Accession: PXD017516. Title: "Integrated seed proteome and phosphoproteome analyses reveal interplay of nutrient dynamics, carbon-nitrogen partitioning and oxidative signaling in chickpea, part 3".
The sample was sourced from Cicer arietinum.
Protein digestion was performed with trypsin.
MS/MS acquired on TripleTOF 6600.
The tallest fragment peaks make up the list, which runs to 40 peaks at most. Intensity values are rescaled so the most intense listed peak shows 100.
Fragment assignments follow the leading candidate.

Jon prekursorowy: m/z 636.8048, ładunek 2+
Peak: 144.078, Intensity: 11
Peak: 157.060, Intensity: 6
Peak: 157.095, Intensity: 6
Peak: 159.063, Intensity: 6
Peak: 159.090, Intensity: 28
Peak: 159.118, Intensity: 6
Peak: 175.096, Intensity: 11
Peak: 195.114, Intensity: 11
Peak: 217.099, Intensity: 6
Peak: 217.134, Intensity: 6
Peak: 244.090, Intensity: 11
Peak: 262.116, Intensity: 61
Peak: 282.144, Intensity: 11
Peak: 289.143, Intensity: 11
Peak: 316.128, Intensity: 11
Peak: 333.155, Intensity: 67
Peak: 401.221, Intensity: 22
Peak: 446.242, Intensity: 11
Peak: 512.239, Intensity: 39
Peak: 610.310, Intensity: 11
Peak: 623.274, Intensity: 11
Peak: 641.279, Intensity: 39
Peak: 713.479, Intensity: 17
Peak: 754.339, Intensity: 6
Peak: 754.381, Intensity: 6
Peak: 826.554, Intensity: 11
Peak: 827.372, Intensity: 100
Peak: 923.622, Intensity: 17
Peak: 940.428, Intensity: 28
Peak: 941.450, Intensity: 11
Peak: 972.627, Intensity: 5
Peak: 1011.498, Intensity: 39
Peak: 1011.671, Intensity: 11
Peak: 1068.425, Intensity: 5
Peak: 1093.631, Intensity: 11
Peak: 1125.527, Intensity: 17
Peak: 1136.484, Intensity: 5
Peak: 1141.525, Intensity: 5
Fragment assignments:
* 512.239 = y4
* 641.279 = y5 +E
* 827.372 = y6 +W
* 1011.498 = y8 +AL
* 1125.527 = y9 +N
* 262.116 = b2 +FN
* 333.155 = b3 +A
* 446.242 = b4 +L
* 623.274 = y5-H2O
* 316.128 = b3-NH3
* 159.090 = imm W
Suggested sequence: FNALWESSYR (confidence 0.99)
Modified residues: none
Elemental formula: C59H81N15O17
Precursor error: +1.2 ppm
Intensity explained: 61%
Bond coverage: 6 of 9